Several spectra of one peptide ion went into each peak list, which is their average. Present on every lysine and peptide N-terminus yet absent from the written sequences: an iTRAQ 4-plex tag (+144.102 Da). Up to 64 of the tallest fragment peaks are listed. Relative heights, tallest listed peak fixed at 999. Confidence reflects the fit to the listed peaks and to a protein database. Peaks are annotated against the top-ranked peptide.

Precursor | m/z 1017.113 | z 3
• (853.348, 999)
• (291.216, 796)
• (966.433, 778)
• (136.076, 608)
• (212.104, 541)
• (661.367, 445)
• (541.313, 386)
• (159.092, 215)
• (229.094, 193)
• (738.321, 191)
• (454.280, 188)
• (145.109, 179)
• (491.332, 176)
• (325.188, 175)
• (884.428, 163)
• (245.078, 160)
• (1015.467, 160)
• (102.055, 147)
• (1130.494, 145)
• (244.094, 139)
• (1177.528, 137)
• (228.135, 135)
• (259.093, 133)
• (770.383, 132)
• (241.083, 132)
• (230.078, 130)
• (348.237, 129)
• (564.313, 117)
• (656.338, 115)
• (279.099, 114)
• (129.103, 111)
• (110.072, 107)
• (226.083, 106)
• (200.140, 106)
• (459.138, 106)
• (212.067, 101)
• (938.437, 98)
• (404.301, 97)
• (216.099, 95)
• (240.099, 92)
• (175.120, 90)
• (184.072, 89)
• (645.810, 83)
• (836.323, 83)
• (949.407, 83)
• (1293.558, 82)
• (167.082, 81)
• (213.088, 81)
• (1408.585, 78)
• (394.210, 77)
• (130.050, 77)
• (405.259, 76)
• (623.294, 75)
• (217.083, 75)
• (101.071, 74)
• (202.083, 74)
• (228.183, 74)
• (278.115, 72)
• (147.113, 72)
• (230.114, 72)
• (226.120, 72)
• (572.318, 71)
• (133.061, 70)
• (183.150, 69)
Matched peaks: y1+ +K 291.216; y2+ +Y 454.280; y3+ +S 541.313; y4+ +D 656.338; y5+ +N 770.383; y6+ +N 884.428; y7+ +M 1015.467; y8+ +D 1130.494; y9+ +Y 1293.558; y10+ +D 1408.585; b4+ 623.294; b5+ +D 738.321; b6+ +D 853.348; b7+ +L 966.433; b9+ +PN 1177.528; b6-NH3+ 836.323; b7-NH3+ 949.407; a7+ 938.437; internal NS-H2O 184.072; internal NL-CO 200.140; internal NS 202.083; internal PN 212.104; internal NL 228.135; internal NN 229.094; internal ND 230.078; internal YD 279.099; internal LPN 325.188; immonium Y 136.076; tag ion 145.109
Call: YNSNDDLPNLSTYDYDMNNDSYK (0.99)
Calculated mass: 3048.3175 Da
Matched intensity: 64%
Backbone bonds with an ion: 15 of 22

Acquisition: This sample is of Plasmodium falciparum origin. Fragmented using HCD.